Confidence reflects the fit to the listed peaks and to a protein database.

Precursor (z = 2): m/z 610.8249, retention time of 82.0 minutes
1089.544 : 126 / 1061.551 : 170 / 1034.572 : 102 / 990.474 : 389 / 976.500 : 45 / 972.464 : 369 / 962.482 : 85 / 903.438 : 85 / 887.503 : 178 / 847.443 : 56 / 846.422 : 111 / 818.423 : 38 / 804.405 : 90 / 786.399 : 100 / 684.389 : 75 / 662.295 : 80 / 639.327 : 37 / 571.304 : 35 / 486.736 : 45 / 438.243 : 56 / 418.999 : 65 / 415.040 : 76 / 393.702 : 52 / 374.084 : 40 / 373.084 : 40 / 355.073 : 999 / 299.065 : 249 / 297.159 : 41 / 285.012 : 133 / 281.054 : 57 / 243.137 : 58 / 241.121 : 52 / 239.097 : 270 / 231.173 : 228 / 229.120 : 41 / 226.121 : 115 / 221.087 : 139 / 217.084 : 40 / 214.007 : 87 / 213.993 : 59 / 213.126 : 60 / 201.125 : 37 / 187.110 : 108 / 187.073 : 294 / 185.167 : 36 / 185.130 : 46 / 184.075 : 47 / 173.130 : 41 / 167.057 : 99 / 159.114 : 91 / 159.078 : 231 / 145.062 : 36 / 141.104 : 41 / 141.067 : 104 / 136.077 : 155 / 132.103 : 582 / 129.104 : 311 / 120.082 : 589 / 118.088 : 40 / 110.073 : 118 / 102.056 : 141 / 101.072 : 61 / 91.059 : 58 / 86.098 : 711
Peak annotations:
| m/z | ion |
|---|---|
| 132.103 | y1 |
| 231.173 | y2 |
| 887.503 | y9 |
| 1034.572 | y10 |
| 187.073 | b2 |
| 662.295 | b6 |
| 846.422 | b8 |
| 903.438 | b9 |
| 990.474 | b10 |
| 1089.544 | b11 |
| 972.464 | b10-18 |
| 486.736 | b10-18^2 |
| 159.078 | a2 |
| 818.423 | a8 |
| 962.482 | a10 |
| 1061.551 | a11 |
| 145.062 | internal-GS |
| 159.114 | internal-SV-28 |
| 185.130 | internal-LA |
| 187.110 | internal-SV |
| 86.098 | L/I immonium |
| 102.056 | E immonium |
| 120.082 | F immonium |
Possible identities:
- GEFGDRLAGSVL (99%)
Modified residues: none | Molecular formula: C53H85N15O18 | Monoisotopic mass: 1219.6197 Da | Error: +12.7 ppm | Intensity explained: 53% | Bonds covered: 7 of 11 | Protein match: RNA polymerase II-associated protein 1 (RPAP1, Q9BWH6) | Organism: Homo sapiens | Measured neutral mass: 1219.635 Da | Residues whose order the peaks leave open: G1-E2, G4-R6, L7-A8

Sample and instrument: The specimen is from Homo sapiens. Experimental condition: strain: HAP1; material: cultured cells; extract: HLA class I immunopeptides (W6/32 immunoprecipitation). Enzyme: none (no digestion step). MS2 spectra: HCD, acquired on Q Exactive HF.